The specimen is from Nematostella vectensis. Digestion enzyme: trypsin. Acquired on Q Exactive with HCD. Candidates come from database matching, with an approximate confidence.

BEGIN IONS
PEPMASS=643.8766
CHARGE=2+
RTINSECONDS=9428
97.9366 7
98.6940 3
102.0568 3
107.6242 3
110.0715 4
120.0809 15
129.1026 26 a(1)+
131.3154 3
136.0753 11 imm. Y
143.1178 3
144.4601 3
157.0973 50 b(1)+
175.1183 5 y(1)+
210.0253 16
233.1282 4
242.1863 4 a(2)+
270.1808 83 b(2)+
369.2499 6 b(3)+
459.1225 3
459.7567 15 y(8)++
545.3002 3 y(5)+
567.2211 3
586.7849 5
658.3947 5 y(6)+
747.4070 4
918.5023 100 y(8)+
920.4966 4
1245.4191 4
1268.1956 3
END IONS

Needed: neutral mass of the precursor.
1285.739 Da [(m/z − 1.00728) × 2].

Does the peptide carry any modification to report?
Yes, namely carbamylation on the N-terminus.

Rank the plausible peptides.
1. (carb)-LLVPYLAEAVR (confidence 0.90)

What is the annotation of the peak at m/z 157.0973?
mz=157.0973; ion=b(1)+; description=the first residue (L), charge 1+

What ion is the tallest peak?
The peak at m/z 918.5023 is assigned to y(8)+, which represents the last 8 residues (PYLAEAVR), charge 1+.